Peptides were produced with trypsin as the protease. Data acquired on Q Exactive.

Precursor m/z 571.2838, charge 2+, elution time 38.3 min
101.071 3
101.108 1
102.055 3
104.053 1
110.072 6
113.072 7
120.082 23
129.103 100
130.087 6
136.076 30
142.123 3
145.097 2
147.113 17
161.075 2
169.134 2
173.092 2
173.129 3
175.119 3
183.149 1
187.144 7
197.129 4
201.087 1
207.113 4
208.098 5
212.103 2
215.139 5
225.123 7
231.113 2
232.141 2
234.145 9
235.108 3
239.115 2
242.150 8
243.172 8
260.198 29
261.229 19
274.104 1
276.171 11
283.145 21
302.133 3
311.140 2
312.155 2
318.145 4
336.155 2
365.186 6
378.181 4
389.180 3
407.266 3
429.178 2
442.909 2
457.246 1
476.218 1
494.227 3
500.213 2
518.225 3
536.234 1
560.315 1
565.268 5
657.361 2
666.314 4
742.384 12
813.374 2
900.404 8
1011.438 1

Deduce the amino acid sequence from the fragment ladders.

For precursor m/z 571.2838 and charge 2+: neutral mass 1140.553 Da.

Series: y; read from: C-terminus; start: water plus a proton (19.018):
y1 147.113: +128.095 = K
y2 234.145: +87.032 = S
y3 365.186: +131.041 = M
y4 494.227: +129.041 = E
y5 565.268: +71.041 = A
y6 666.314: +101.046 = T
y7 813.374: +147.060 = F
y8 900.404: +87.030 = S
Mass difference, last y ion to MH+: 241.16 = a gap that fits L/I + Q (order open)

From these steps alone: <241.16>SFTAEMSK.

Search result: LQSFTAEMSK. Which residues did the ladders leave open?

241.16 Da is LQ, whose residues add up to 241.143.
Its calculated mass is 1140.549 Da, and the precursor gives 1140.553.

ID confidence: almost certain, 99%
Annotated peaks: 101.07 = Q immonium | 101.11 = K immonium | 102.06 = E immonium | 104.05 = M immonium | 120.08 = F immonium | 129.10 = y1-18 | 130.09 = y1-17 | 147.11 = y1 | 225.12 = b2-17 | 234.15 = y2 | 242.15 = b2 | 302.13 = internal TAE | 312.16 = b3-17 | 318.15 = internal SFT-18 | 336.16 = internal SFT | 365.19 = y3 | 476.22 = y4-18 | 494.23 = y4 | 565.27 = y5 | 666.31 = y6 | 813.37 = y7 | 900.40 = y8 | 1011.44 = y9-17